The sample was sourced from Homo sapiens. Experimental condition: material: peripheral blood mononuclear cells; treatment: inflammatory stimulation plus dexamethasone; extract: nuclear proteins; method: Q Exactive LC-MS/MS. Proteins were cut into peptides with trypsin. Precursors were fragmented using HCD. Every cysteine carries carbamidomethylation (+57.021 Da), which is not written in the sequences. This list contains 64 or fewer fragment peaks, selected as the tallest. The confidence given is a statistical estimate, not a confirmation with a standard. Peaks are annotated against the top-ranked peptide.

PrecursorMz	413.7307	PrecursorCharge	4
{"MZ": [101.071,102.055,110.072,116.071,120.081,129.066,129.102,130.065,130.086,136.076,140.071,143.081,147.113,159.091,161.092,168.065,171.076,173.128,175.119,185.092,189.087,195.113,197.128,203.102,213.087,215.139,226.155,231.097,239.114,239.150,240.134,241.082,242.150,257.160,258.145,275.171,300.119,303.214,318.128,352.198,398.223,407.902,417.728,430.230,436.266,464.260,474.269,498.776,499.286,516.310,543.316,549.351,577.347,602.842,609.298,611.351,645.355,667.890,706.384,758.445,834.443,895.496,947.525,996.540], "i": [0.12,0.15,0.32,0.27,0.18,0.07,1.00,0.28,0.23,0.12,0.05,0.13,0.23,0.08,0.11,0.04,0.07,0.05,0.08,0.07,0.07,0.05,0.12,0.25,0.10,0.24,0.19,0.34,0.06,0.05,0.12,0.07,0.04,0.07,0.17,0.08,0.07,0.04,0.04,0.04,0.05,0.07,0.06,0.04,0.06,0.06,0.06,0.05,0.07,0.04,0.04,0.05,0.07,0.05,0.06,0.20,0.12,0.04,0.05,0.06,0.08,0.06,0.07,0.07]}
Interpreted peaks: 147.113 y1+ +K | 275.171 y2+ +Q | 516.310 y4+ +QI | 645.355 y5+ +E | 758.445 y6+ +I | 895.496 y7+ +H | 996.540 y8+ +T | 498.776 y8++ | 611.351 y10++ +PK | 407.902 y10+++ | 667.890 y11++ +L | 189.087 b2+ +ST | 318.128 b3+ +E | 129.102 y1-H2O+ | 130.086 y1-NH3+ | 257.160 y2-H2O+ | 258.145 y2-NH3+ | 499.286 y4-NH3+ | 602.842 y10-NH3++ | 171.076 b2-H2O+ | 300.119 b3-H2O+ | 161.092 a2+ | 352.198 internal THI | 464.260 internal PKTH | 577.347 internal PKTHI | 706.384 internal PKTHIE | 101.071 imm Q | 102.055 imm E | 110.072 imm H
Top hit: STELPKTHIEQIQK
Match probability: 0.99
Precursor mass error: -0.2 ppm
Intensity explained: 51%
Bonds covered: 10 of 13
Protein: Protein SCAF11 (SCAF11, Q99590)
Measured neutral mass: 1650.894 Da
Order taken from the database: S1-T2, P5-K6, Q11-I12